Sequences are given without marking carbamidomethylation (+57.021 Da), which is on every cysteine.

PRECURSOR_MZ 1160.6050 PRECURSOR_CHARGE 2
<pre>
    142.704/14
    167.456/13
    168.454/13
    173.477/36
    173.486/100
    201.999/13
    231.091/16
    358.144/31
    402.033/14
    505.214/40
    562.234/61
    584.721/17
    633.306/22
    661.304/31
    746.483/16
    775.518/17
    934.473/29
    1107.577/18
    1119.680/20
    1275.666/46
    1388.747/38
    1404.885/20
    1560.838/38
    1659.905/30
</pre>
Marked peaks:
y8: 934.47
y11: 1275.67
y12: 1388.75
y14: 1560.84
y15: 1659.91
b3: 358.14
b4: 505.21
b5: 562.23
b6: 661.30
a6: 633.31
Likeliest peptide: [Gln->pyro-Glu]-QM[Oxidation]VFGVVTAIDLLNFVAAQER
Assignment confidence: probable
Mods: cyclisation to pyroglutamate on the N-terminus and oxidation on M2
Chemical formula: C105H166N26O31S
Mass error: +0.9 ppm
Intensity explained: 53%
Cleavages seen: 8 of 20
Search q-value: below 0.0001
Protein: Cystathionine beta-synthase (CBS, P35520)
Position in protein: 528-548

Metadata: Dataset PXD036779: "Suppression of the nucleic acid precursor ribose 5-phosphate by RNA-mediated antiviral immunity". Biological source: Homo sapiens. Recorded for this sample: strain: HEK293 (PKR suppressed); material: cells; time: 48 h after transfection; extract: GFP-Trap pull-down, tryptic digest. Enzyme: trypsin. Spectra from Orbitrap Fusion.